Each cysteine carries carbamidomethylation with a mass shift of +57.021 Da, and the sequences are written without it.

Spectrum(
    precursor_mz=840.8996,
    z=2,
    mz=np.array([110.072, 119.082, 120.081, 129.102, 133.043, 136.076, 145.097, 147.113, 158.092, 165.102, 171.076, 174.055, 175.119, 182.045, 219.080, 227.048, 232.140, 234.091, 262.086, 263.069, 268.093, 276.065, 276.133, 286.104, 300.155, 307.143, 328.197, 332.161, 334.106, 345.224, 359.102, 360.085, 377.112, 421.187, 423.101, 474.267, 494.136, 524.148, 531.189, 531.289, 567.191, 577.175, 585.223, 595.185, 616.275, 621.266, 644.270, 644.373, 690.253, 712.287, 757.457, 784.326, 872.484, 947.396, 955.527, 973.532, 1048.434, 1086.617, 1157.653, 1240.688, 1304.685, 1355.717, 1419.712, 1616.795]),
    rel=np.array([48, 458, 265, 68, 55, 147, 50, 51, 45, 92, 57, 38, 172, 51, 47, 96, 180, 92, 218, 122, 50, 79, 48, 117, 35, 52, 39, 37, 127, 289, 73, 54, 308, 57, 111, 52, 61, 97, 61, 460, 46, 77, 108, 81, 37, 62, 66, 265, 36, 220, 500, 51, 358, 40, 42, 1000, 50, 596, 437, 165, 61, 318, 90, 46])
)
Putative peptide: TCDM[+15.9949]ALTDLLGELGR
Estimated probability: 0.99
Molecular formula: C68H117N19O26S2; Measured neutral mass: 1679.785 Da
Fragment ions:
133.04 → immonium C(cam)
158.09 → y1-NH3
175.12 → y1
219.08 → int. M[+15.9949]A
232.14 → y2
234.09 → a2
262.09 → b2
263.07 → int. DM[+15.9949]
276.07 → int. CD
300.16 → int. LGE
328.20 → y3-NH3
332.16 → int. M[+15.9949]AL
334.11 → int. DM[+15.9949]A
345.22 → y3
359.10 → b3-H2O
377.11 → b3
423.10 → int. CDM[+15.9949]
474.27 → y4
494.14 → int. CDM[+15.9949]A
524.15 → b4
531.19 → b5-CH4SO
531.29 → y5
567.19 → a5
577.18 → b5-H2O
595.19 → b5
644.27 → b6-CH4SO
644.37 → y6
690.25 → b6-H2O
757.46 → y7
872.48 → y8
955.53 → y9-H2O
973.53 → y9
1086.62 → y10
1157.65 → y11
1240.69 → y12-CH4SO
1304.69 → y12
1355.72 → y13-CH4SO
1419.71 → y13

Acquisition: Species listed for the study: Spodoptera frugiperda and Trichoplusia ni. Sample conditions: strain: Sf21; material: cells; extract: tryptic peptides, high pH reversed-phase prefractionated; method: MaxQuant Andromeda peak list, HCD FTMS. Proteins were proteolysed with trypsin. Processing: isotope clusters collapsed and converted to charge 1; other peaks left as measured.